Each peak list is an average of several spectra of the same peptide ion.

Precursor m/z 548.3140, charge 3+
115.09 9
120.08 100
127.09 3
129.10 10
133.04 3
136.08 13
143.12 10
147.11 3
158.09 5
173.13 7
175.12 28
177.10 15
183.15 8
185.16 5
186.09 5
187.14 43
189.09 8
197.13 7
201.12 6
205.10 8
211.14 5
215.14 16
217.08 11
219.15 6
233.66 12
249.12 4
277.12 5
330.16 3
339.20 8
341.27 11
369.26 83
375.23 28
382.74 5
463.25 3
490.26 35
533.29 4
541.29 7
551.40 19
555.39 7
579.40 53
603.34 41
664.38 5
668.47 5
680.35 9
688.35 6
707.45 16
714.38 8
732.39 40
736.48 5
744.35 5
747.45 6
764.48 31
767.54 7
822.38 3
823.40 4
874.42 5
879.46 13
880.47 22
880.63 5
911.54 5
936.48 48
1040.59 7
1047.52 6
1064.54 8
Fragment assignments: 175.12 (y1); 375.23 (y3); 490.26 (y4); 603.34 (y5); 732.39 (y6); 879.46 (y7); 936.48 (y8); 1064.54 (y9); 369.26 (b3); 233.66 (b4^2); 579.40 (b5); 707.45 (b6); 764.48 (b7); 382.74 (b7^2); 911.54 (b8); 1040.59 (b9); 158.09 (y1-17); 714.38 (y6-18); 1047.52 (y9-17); 127.09 (b2-17^2); 747.45 (b7-17); 341.27 (a3); 551.40 (a5); 736.48 (a7); 173.13 (internal SL-28); 177.10 (internal GF-28); 183.15 (internal PL-28); 186.09 (internal QG); 197.13 (internal VP); 201.12 (internal SL); 205.10 (internal GF); 211.14 (internal PL); 249.12 (internal FE-28); 277.12 (internal FE); 339.20 (internal PLQ); 120.08 (imm F)
Suggested sequence: RLVPLQGFELN(+0.98)SLR
Conf.: 75%
Next best: RLVPLQGFELDSLR, 25%

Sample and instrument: Species sampled: Escherichia coli. Fragmentation method: HCD.